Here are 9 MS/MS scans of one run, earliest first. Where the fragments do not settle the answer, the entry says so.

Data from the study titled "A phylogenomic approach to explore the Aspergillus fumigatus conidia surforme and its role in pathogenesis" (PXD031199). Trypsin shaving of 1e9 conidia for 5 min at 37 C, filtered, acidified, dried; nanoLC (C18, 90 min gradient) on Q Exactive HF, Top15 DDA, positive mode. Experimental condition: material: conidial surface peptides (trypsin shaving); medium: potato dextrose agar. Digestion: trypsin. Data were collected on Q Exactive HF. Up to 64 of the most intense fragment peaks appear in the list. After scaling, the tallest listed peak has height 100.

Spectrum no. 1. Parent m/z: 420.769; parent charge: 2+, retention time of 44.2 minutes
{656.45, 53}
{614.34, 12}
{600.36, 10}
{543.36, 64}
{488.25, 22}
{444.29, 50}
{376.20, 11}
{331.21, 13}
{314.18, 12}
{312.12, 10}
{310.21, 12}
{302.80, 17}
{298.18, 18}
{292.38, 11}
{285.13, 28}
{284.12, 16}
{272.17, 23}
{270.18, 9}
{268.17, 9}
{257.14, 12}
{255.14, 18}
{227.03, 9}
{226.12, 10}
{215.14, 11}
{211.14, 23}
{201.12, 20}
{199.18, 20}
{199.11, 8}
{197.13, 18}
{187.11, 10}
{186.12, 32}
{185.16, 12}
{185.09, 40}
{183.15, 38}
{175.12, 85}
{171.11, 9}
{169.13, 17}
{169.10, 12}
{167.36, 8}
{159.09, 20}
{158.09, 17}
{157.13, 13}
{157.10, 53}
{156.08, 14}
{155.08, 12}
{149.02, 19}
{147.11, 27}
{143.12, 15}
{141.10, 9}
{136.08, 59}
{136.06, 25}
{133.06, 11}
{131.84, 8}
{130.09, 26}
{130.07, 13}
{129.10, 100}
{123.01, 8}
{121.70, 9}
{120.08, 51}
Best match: SPLVIGVR, probability 95%
Mods: none
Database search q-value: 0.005
Fragment annotation: a2 157.10 | y1-NH3 158.09 | y1 175.12 | b2 185.09 | a3 270.18 | b3 298.18 | int(PLV) 310.21 | y3-NH3 314.18 | y3 331.21 | y4 444.29 | y5 543.36 | y6 656.45

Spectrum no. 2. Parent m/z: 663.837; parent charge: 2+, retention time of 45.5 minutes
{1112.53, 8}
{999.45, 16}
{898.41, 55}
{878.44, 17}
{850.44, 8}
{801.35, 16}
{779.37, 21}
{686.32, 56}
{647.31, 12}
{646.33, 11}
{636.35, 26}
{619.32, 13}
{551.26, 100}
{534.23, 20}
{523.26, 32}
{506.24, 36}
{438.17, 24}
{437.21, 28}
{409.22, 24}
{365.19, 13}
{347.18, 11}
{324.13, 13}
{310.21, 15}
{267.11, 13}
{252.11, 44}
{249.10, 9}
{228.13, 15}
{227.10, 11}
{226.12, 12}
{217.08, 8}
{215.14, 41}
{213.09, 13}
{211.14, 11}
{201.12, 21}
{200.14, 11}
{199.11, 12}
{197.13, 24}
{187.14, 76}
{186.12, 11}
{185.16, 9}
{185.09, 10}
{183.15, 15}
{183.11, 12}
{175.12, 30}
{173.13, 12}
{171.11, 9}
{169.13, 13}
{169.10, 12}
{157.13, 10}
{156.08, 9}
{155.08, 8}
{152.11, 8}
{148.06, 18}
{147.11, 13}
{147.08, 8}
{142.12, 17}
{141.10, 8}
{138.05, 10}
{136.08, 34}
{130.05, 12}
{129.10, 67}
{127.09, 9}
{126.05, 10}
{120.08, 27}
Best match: LTITPDYGYGAR, probability 99%
Mods: none
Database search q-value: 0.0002
Fragment annotation: imm Y 136.08 | y1 175.12 | a2 187.14 | b2-H2O 197.13 | b2 215.14 | b3-H2O 310.21 | y5-NH3 506.24 | y5 523.26 | y6 686.32 | y7 801.35 | y8 898.41 | y9 999.45 | y10 1112.53

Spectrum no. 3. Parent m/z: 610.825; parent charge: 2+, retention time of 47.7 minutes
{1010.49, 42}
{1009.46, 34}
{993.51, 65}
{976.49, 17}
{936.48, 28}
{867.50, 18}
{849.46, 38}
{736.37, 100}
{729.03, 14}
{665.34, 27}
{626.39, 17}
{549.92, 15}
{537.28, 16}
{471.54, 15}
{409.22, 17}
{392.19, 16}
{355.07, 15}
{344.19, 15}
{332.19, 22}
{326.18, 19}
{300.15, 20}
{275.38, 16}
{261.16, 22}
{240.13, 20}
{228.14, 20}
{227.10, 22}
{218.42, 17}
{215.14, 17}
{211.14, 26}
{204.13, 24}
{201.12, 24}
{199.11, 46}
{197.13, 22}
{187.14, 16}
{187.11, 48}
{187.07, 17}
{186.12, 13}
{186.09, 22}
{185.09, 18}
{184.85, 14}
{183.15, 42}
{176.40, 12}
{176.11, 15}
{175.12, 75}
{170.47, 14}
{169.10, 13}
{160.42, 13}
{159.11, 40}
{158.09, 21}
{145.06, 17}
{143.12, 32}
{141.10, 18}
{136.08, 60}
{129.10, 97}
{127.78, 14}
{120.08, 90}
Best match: GGLGSLAQQYAR, probability 99%
Mods: none
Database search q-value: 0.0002
Fragment annotation: imm Y 136.08 | y1-NH3 158.09 | y1 175.12 | b3 228.14 | y3-NH3 392.19 | y3 409.22 | y4 537.28 | y5 665.34 | y6 736.37 | y7 849.46 | y8 936.48 | y9-NH3 976.49 | y9 993.51

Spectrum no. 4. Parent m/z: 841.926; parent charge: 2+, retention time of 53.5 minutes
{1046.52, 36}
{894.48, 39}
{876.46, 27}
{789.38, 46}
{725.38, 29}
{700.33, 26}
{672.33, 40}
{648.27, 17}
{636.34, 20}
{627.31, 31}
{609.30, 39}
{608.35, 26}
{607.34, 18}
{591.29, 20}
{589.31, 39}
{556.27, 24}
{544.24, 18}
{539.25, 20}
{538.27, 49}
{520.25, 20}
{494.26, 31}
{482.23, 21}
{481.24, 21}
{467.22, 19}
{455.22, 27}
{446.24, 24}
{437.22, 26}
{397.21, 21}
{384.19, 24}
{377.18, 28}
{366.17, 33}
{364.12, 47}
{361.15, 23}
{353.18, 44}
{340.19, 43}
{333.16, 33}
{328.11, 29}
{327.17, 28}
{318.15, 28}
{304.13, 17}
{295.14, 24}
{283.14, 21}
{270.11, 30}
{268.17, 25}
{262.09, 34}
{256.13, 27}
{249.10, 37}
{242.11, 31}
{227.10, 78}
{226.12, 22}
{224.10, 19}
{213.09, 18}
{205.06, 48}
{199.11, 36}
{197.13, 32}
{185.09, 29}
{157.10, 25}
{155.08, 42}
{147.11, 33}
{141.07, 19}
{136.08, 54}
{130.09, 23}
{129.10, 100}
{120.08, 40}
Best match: ATAGPSAAPGIPEIGM(ox)GVA, probability 60%
Fragment annotation: b2-H2O 155.08 | b3-H2O 226.12 | b4-H2O 283.14 | b6-H2O 467.22 | b7-H2O 538.27 | b7 556.27 | b8-H2O 609.30 | b8 627.31 | y8-CH4SO 725.38 | y8 789.38 | b11-H2O 876.46 | b11 894.48

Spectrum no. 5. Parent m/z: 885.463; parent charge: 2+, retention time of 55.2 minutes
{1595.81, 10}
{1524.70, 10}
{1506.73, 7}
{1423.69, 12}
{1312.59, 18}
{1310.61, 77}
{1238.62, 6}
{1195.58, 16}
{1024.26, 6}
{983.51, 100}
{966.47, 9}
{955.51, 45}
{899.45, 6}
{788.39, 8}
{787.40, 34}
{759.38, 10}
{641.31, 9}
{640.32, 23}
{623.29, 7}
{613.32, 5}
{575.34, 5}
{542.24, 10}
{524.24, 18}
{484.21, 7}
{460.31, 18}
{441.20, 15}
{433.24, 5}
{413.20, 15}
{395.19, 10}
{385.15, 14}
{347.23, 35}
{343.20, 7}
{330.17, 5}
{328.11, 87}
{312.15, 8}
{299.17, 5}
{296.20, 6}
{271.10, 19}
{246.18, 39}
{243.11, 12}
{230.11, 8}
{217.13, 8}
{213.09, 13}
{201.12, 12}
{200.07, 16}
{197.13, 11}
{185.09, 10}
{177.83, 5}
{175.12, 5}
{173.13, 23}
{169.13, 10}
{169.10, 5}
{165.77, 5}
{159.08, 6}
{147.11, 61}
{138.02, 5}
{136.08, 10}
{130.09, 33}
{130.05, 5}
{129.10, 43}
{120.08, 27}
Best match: (fo)-GNANVRFPVPDDITVK, probability 90%
Mods: formylation on the N-terminus
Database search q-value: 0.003
Fragment annotation: imm F 120.08 | y1-H2O 129.10 | y1-NH3 130.09 | y1 147.11 | int(PV-CO) 169.13 | int(TV-CO) 173.13 | int(PD-CO) 185.09 | int(PV) 197.13 | b2 200.07 | int(TV) 201.12 | int(PD) 213.09 | a3 243.11 | y2 246.18 | b3 271.10 | int(VPD) 312.15 | int(PDD) 328.11 | y3 347.23 | b4 385.15 | int(PDDI) 441.20 | y4 460.31 | b5 484.21 | int(PVPDD) 524.24 | int(PDDIT) 542.24 | y5 575.34 | b6-NH3 623.29 | b6 640.32 | int(PDDITV) 641.31 | a9 955.51 | b9-NH3 966.47 | b9 983.51 | b11 1195.58 | b12 1310.61 | b13 1423.69 | b14-H2O 1506.73

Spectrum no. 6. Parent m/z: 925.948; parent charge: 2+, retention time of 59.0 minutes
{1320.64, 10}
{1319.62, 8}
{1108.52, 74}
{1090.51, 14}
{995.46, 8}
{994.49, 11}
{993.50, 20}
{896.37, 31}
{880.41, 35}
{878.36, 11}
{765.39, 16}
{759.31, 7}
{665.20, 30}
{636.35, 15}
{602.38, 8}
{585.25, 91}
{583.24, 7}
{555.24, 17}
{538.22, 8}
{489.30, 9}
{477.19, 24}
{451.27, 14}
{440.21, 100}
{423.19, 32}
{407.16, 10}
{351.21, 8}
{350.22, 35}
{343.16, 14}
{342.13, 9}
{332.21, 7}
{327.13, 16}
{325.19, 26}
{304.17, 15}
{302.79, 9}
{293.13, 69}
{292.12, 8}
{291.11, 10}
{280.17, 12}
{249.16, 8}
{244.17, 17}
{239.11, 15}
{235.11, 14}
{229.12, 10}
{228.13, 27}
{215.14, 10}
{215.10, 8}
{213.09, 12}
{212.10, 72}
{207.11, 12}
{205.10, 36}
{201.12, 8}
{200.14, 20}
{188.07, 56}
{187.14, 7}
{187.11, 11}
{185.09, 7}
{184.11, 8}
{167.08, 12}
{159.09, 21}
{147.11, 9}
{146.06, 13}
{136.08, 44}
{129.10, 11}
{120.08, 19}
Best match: LVHTGQEDIDPNLDVW, probability 99%
Mods: none
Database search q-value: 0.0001
Fragment annotation: imm W 159.09 | y1 205.10 | y2 304.17 | int(PNL) 325.19 | int(DPN) 327.13 | b3-H2O 332.21 | int(NLD) 343.16 | b3 350.22 | int(IDPN) 440.21 | b4 451.27 | b6 636.35 | b7 765.39 | b8 880.41 | b9 993.50 | b10-H2O 1090.51 | b10 1108.52 | b12 1319.62

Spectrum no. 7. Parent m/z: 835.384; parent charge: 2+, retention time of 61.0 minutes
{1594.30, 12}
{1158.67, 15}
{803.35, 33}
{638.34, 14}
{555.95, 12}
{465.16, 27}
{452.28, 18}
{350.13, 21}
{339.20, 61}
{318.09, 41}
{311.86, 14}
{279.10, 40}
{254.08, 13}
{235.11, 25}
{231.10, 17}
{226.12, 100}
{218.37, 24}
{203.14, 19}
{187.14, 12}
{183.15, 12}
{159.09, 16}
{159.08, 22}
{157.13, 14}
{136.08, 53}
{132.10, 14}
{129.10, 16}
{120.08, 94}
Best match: YDADPQLLSDDFSAL, probability 90%
Mods: none
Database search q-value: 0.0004
Fragment annotation: imm F 120.08 | y1 132.10 | imm Y 136.08 | y2 203.14 | b2 279.10 | int(SDD) 318.09 | int(PQL) 339.20 | b3 350.13 | int(PQLL) 452.28 | b4 465.16 | b7 803.35

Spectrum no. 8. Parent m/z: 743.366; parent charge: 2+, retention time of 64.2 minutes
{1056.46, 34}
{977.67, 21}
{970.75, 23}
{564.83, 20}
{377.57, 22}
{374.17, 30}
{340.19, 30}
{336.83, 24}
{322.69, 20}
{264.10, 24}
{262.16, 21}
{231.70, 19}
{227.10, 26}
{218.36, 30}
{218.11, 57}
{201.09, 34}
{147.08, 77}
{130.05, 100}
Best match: FPELFSGYDLVAQ, probability 90%
Mods: none
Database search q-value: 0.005
Fragment annotation: y1-NH3 130.05 | y1 147.08 | y2-NH3 201.09 | y2 218.11 | int(PE) 227.10 | int(PEL) 340.19 | b3 374.17 | b9 1056.46

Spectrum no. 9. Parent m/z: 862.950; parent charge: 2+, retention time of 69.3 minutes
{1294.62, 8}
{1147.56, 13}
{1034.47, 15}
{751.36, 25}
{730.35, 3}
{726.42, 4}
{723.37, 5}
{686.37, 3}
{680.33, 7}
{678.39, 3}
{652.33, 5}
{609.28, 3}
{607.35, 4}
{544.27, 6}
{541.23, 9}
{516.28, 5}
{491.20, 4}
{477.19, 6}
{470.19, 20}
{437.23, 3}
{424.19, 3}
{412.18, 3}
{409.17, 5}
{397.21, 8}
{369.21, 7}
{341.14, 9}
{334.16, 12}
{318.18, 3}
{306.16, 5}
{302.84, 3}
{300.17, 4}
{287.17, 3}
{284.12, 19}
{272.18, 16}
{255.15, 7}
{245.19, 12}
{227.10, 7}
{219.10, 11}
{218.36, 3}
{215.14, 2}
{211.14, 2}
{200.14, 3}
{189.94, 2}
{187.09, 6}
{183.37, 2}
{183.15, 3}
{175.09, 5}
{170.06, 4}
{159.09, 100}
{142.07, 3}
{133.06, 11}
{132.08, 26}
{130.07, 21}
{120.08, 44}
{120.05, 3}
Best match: APGGEEPLPEGLFWLL, probability 75%
Fragment annotation: imm F 120.08 | imm W 159.09 | int(PL-CO) 183.15 | int(PL) 211.14 | int(EP) 227.10 | y2 245.19 | int(WL-CO) 272.18 | int(PEG) 284.12 | int(WL) 300.17 | int(FW-CO) 306.16 | int(FW) 334.16 | int(PGGE) 341.14 | int(LPEG) 397.21 | b5 412.18 | int(PGGEE) 470.19 | b6 541.23 | int(PEGLF) 544.27 | int(PLPEGL) 607.35 | a8 723.37 | int(PEGLFW) 730.35 | b8 751.36 | b11 1034.47 | b12 1147.56 | b13 1294.62